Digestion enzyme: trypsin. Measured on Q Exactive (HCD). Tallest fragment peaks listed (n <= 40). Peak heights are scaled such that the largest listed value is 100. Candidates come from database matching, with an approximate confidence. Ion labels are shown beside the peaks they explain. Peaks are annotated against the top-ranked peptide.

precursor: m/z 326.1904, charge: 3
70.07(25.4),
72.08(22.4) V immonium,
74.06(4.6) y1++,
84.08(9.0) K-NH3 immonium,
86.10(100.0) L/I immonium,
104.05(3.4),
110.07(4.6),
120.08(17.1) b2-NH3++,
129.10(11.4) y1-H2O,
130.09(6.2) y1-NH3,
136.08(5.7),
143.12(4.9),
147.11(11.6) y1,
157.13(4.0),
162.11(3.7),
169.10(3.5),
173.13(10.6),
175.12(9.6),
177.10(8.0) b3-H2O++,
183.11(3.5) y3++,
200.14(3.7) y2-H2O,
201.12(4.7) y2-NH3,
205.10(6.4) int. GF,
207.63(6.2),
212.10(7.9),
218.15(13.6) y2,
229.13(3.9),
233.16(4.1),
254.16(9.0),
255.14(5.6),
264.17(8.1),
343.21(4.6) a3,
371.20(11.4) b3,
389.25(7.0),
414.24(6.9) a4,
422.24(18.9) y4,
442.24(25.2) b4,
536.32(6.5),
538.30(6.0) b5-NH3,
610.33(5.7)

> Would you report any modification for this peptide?
No reportable modification.

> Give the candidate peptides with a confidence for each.
1. VRDALGFAK [confident, 99%]

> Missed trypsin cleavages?
1 found, after R2.

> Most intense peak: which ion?
m/z 86.10: L/I immonium, the immonium ion of leucine or isoleucine.